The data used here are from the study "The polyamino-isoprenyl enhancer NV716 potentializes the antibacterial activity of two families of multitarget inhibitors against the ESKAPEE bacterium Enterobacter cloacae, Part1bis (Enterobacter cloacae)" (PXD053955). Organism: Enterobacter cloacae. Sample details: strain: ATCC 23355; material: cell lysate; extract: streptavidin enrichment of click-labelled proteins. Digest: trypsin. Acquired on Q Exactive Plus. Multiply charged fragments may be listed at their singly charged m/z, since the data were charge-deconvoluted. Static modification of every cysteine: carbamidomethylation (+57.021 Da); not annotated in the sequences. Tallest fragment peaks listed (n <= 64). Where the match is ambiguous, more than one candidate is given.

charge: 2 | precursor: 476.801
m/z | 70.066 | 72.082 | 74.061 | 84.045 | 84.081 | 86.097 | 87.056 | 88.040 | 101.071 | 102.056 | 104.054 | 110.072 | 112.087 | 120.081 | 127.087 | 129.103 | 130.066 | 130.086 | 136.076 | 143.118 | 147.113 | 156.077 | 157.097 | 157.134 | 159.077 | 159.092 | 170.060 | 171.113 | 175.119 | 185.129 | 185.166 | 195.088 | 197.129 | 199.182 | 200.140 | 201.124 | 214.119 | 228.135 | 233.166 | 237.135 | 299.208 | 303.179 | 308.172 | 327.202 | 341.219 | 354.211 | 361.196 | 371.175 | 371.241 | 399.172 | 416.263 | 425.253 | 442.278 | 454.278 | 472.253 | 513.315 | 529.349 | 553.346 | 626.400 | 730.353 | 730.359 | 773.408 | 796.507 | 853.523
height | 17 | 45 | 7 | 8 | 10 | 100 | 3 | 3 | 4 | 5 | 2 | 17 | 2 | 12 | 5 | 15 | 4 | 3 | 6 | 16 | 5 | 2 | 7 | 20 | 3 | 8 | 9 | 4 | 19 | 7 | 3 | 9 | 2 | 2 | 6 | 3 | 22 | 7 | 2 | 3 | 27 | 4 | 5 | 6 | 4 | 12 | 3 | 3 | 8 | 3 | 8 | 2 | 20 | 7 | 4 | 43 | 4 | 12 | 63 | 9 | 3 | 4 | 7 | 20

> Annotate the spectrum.
175.12 is y(1) +R, 371.24 is y(3) +PV, 442.28 is y(4) +A, 513.32 is y(5) +A, 626.40 is y(6) +L, 796.51 is y(8) +GI, 853.52 is y(9) +G, 157.10 is b(2) +VG, 214.12 is b(3) +G, 327.20 is b(4) +I, 354.21 is y(3)-17, 425.25 is y(4)-17, 129.10 is a(2), 299.21 is a(4), 143.12 is int(GI-28), 157.13 is int(LA-28), 171.11 is int(GI), 185.13 is int(LA), 197.13 is int(PV), 228.14 is int(GGI), 341.22 is int(GGIL), 70.07 is immonium P, 72.08 is immonium V, 86.10 is immonium L/I, 112.09 is immonium R-17

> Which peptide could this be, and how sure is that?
{"VGGILAAPVR": "99%"}

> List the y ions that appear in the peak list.
y1, y3, y4, y5, y6, y8 and y9.

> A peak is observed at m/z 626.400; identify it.
The identity of the m/z 626.400 peak is y(6): the last 6 residues (LAAPVR), charge 1+.

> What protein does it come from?
2-C-methyl-D-erythritol 4-phosphate cytidylyltransferase (ispD, A0A330G985), residues 129 to 138.